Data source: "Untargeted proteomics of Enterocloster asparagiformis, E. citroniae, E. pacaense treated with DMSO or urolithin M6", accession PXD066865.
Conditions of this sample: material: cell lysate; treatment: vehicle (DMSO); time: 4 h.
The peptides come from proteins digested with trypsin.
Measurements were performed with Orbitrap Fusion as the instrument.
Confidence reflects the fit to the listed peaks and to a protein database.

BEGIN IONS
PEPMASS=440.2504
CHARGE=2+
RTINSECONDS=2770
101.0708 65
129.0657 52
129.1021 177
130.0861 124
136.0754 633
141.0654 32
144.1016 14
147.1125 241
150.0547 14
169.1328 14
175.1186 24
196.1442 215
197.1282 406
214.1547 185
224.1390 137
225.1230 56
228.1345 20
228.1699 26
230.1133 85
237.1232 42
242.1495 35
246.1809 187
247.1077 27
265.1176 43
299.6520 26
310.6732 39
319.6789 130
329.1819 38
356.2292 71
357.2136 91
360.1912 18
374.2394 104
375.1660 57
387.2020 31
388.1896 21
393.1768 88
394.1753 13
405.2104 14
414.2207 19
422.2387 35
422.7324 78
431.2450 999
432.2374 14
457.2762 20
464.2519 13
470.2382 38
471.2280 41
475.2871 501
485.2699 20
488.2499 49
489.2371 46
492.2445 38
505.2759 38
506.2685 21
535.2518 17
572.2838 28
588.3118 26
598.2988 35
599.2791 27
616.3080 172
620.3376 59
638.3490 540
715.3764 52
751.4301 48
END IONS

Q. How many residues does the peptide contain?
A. A total of 7 residues.

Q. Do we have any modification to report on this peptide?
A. No, none to report.

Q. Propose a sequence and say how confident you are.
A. QLYTQVK
Posterior probability: 99%

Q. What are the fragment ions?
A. 101.0708 (a1), 129.1021 (y1-H2O), 130.0861 (y1-NH3), 136.0754 (imm Y), 147.1125 (y1), 214.1547 (a2), 224.1390 (b2-H2O), 225.1230 (b2-NH3), 228.1345 (int QV), 228.1699 (y2-H2O), 230.1133 (int TQ), 237.1232 (int YT-CO), 242.1495 (b2), 246.1809 (y2), 247.1077 (int YT-H2O), 265.1176 (int YT), 310.6732 (y5-H2O++), 319.6789 (y5++), 329.1819 (int TQV), 356.2292 (y3-H2O), 357.2136 (y3-NH3), 374.2394 (y3), 375.1660 (int YTQ-H2O), 387.2020 (b3-H2O), 388.1896 (b3-NH3), 393.1768 (int YTQ), 405.2104 (b3), 431.2450 (parent-H2O++), 457.2762 (y4-H2O), 475.2871 (y4), 488.2499 (b4-H2O), 489.2371 (b4-NH3), 492.2445 (int YTQV), 616.3080 (b5-H2O), 620.3376 (y5-H2O), 638.3490 (y5), 715.3764 (b6-H2O), 751.4301 (y6)